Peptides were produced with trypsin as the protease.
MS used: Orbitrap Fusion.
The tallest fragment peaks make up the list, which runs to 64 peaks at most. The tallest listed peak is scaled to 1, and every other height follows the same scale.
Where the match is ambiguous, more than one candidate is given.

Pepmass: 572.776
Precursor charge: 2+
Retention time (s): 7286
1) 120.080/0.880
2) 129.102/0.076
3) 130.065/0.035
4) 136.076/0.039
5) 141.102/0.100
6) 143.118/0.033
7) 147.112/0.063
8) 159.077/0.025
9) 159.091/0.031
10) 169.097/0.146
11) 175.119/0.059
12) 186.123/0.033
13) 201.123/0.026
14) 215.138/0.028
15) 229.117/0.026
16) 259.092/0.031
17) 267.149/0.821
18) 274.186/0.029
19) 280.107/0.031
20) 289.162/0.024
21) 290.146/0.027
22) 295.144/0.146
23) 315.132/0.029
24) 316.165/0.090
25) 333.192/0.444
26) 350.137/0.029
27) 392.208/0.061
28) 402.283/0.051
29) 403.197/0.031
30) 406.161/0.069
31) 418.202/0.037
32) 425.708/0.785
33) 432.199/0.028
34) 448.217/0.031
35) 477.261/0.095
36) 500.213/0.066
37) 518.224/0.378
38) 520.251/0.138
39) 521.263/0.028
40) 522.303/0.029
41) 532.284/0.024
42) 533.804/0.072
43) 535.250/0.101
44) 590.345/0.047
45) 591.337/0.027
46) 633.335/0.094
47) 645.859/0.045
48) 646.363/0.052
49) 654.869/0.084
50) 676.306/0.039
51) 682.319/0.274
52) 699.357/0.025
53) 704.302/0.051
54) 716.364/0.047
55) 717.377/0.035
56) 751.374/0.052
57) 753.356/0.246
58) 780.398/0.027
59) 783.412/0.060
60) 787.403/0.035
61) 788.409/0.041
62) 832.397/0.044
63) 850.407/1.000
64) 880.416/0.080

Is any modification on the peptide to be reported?
Negative.

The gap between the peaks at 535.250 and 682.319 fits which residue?
The spacing comes out at 147.069. That corresponds to phenylalanine (F), residue mass 147.068.

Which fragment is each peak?
120.080 imm F; 129.102 y1-18; 141.102 int. PA-28; 147.112 y1; 159.091 imm W; 169.097 int. PA; 267.149 a2; 295.144 b2; 316.165 y2-17; 333.192 y2; 350.137 int. FSD; 403.197 int. PAFS; 425.708 y7^2; 448.217 y3; 518.224 y4-17; 535.250 y4; 682.319 y5; 704.302 int. PAFSDW; 753.356 y6; 832.397 y7-18; 850.407 y7

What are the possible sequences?
FFPAFSDWK
Estimated probability: 0.99
Probable co-eluting peptide: DAQLVAESIAGQLENR/3 at m/z 571.96, with 175.119 y1; 289.162 y2; 315.132 b3; 418.202 y3; 716.364 y6; 787.403 y7